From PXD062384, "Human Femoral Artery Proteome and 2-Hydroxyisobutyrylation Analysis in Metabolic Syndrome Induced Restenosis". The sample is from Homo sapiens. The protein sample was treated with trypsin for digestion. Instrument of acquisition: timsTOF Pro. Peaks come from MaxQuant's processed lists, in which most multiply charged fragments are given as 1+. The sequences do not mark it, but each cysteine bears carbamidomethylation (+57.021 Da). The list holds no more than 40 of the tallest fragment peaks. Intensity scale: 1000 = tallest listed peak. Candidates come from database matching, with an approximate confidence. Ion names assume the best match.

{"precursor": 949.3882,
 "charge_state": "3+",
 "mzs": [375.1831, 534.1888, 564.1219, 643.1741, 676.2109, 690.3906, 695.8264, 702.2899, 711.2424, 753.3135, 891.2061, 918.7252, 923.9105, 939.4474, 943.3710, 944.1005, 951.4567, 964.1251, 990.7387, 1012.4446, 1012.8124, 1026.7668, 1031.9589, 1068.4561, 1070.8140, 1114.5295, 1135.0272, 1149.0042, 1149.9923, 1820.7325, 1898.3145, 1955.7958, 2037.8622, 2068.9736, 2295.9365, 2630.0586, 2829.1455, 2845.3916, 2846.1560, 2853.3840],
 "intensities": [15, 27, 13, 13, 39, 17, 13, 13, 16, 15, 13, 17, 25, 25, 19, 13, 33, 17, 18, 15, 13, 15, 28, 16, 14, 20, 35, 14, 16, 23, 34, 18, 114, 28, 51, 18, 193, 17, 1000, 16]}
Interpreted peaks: 2295.9365: y_17+; 943.3710: prec-H2O+++; 1955.7958: b_16+; 2630.0586: y_20+; 1068.4561: y_16++; 711.2424: b_6+
Peptide call: ESGNYCVPCFEKEFAHYCNFCK
Estimated probability: 60%
Next best: other (40%)